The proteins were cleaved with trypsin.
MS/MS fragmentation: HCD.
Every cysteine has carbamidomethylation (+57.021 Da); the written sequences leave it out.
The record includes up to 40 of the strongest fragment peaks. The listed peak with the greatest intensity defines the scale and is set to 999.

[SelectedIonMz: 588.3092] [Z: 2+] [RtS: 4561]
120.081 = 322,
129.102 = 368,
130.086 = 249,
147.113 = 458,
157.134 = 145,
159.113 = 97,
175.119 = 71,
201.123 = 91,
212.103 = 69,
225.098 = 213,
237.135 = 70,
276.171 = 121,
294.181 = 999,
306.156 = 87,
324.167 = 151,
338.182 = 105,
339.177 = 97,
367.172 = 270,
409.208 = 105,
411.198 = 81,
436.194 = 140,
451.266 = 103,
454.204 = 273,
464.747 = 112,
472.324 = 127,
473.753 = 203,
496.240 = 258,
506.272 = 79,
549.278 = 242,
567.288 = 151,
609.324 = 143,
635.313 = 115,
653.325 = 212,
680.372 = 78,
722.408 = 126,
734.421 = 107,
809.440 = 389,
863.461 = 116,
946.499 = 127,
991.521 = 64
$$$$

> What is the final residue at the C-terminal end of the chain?
K = lysine.

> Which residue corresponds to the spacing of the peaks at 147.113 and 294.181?
The two peaks differ by 147.068; this matches phenylalanine (F), residue mass 147.068.

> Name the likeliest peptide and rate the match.
(+43.01)-SVHSLISDFK - secure

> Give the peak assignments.
y1 at 147.113 | y2 at 294.181 | y3 at 409.208 | y4 at 496.240 | y5 at 609.324 | y6 at 722.408 | y7 at 809.440 | y8 at 946.499 | y8^2 at 473.753 | b3 at 367.172 | b4 at 454.204 | b5 at 567.288 | b6 at 680.372 | y1-H2O at 129.102 | y1-NH3 at 130.086 | y2-H2O at 276.171 | y8-H2O^2 at 464.747 | b2-H2O at 212.103 | b4-H2O at 436.194 | b5-H2O at 549.278 | a3 at 339.177 | internal-SL at 201.123 | internal-HS at 225.098 | internal-VH at 237.135 | internal-VHS-H2O at 306.156 | internal-VHS at 324.167 | internal-HSL at 338.182 | internal-HSLI at 451.266 | immonium F at 120.081

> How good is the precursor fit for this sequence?
The calculated m/z comes out at 588.3064, for an error of +4.8 ppm.

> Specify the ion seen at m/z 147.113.
The peak at m/z 147.113 is y1: the last residue (K), charge 1+.

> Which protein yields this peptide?
Syntaxin-binding protein 1 (STXBP1, P61764), residues 83 to 92.

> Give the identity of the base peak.
It is y2 at m/z 294.181: the last 2 residues (FK), charge 1+.